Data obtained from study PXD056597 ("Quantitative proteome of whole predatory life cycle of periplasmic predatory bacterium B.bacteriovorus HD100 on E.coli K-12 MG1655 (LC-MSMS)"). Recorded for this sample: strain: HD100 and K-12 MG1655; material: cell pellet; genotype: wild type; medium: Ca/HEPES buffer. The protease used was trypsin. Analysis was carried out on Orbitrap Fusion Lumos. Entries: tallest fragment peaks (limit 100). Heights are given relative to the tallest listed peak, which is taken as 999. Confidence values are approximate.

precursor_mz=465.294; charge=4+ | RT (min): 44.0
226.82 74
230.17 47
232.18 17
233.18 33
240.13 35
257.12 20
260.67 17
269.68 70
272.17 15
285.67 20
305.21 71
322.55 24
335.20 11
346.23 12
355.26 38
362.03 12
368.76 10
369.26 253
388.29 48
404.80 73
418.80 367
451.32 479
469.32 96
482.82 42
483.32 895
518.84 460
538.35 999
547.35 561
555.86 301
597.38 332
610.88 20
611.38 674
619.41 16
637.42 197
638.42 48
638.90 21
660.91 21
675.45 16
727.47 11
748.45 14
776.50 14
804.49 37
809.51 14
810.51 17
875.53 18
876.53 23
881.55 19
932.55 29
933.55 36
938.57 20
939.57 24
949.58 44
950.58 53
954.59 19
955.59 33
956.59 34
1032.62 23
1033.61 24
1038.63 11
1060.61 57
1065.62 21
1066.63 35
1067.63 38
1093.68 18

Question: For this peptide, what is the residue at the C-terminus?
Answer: K, that is, lysine.

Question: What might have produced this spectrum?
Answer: (tmtpro)-K(tmtpro)VEAGQVSK(tmtpro)
Probability: 99%

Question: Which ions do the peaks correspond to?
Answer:
451.32: y1
538.35: y2
269.68: y2++
637.42: y3
369.26: b1++
418.80: b2++
483.32: b3++
518.84: b4++
1093.68: b5
547.35: b5++
611.38: b6++
660.91: b7++
260.67: y2-H2O++
619.41: y3-H2O
748.45: y4-NH3
804.49: y5-H2O
875.53: y6-H2O
257.12: internal-AGQ
305.21: whole tag